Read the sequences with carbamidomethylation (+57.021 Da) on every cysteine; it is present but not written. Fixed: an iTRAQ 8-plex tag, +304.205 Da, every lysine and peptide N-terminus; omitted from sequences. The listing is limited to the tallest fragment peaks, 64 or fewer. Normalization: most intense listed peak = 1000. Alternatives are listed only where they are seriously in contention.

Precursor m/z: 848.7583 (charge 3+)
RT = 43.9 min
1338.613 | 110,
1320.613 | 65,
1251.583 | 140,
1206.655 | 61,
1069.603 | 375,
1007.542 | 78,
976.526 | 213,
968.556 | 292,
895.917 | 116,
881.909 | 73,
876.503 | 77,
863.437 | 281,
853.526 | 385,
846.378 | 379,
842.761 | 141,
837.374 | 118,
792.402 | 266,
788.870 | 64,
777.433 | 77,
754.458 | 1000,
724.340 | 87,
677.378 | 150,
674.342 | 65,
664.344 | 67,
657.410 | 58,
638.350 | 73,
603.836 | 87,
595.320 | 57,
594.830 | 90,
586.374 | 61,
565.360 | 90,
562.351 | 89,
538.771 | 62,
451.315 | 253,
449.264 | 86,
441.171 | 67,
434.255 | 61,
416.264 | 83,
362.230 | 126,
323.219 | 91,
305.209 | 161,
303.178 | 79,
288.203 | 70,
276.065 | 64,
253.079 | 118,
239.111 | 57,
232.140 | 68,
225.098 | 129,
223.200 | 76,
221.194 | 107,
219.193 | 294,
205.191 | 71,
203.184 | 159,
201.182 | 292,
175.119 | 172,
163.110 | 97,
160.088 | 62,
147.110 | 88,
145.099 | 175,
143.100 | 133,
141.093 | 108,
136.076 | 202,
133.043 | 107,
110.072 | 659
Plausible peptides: {"GSIDDAICDSHTDVPAGLLAGR": "almost certain, 99%"}
Mods: only the fixed ones | Chemical formula: C99[13C]7H174N31[15N]O38S | Calculated mass: 2543.2593 Da | Intensity explained: 65% | Bond coverage: 19 of 21 | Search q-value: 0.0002 | Taxon: Penaeus vannamei | Stretches of unproven order: C8-D9, G17-L18
Peak labels: 175.119 -> y1+ +R, 232.140 -> y2+ +G, 303.178 -> y3+ +A, 416.264 -> y4+ +L, 586.374 -> y6+ +GL, 657.410 -> y7+ +A, 754.458 -> y8+ +P, 853.526 -> y9+ +V, 968.556 -> y10+ +D, 1069.603 -> y11+ +T, 1206.655 -> y12+ +H, 603.836 -> y12++, 362.230 -> b1+ +G, 449.264 -> b2+ +S, 562.351 -> b3+ +I, 677.378 -> b4+ +D, 792.402 -> b5+ +D, 863.437 -> b6+ +A, 976.526 -> b7+ +I, 1251.583 -> b9+ +CD, 1338.613 -> b10+ +S, 788.870 -> b12++ +HT, 846.378 -> b13++ +D, 895.917 -> b14++ +V, 594.830 -> y12-H2O++, 595.320 -> y12-NH3++, 638.350 -> y13-H2O++, 1320.613 -> b10-H2O+, 837.374 -> b13-H2O++, 842.761 -> precursor-H2O+++, 225.098 -> int SH, 276.065 -> int CD, 441.171 -> int DSHT, 110.072 -> imm H, 133.043 -> imm C(cam)
Another precursor seems to contribute: TEEIVMVGGGDTVSNAINK (3+), giving 565.360 -> y2+, 664.344 -> b3+, 777.433 -> b4+, 876.503 -> b5+, 1007.542 -> b6+

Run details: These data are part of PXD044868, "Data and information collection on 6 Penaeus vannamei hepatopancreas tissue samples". The sample is from Penaeus vannamei. The peptides result from digestion with trypsin. Instrument = Q Exactive HF.